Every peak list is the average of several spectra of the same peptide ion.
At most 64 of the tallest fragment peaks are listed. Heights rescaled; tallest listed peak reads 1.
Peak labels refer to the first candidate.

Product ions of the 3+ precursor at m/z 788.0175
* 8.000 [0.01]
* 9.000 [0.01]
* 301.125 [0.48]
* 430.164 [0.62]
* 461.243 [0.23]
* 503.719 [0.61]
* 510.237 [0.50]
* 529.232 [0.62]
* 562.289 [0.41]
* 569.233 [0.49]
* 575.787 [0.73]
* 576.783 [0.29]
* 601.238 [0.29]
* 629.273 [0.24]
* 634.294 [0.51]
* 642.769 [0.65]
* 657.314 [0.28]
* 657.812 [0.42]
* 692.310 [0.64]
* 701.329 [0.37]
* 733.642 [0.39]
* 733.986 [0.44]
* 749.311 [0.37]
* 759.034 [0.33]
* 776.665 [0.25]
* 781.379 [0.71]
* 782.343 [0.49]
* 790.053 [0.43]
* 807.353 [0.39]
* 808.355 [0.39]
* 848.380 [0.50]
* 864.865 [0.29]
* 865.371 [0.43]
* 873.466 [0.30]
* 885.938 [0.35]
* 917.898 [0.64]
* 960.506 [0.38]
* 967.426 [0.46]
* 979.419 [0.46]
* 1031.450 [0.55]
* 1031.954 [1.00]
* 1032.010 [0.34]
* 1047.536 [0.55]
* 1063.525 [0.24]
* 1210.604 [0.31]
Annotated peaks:
| m/z | ion |
|---|---|
| 634.294 | y5 |
| 749.311 | y6 |
| 848.380 | y7 |
| 979.419 | y8 |
| 1031.450 | y18(2+) |
| 301.125 | b2 |
| 430.164 | b3 |
| 529.232 | b4 |
| 503.719 | b9(2+) |
| 569.233 | b10(2+) |
| 642.769 | b11(2+) |
| 692.310 | b12(2+) |
| 807.353 | b14(2+) |
| 864.865 | b15(2+) |
| 782.343 | parent-NH3(3+) |
| 865.371 | b15(2+) M+1 |
| 1031.954 | y18(2+) M+1 |
Interpretation: YHEVPEGGHMFVMVDGWTDR
Match probability: 0.99
Mods: none; Elemental formula: C105H148N28O31S2; Explained intensity: 47%

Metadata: Sample from Zea mays. Fragment ions were generated by CID.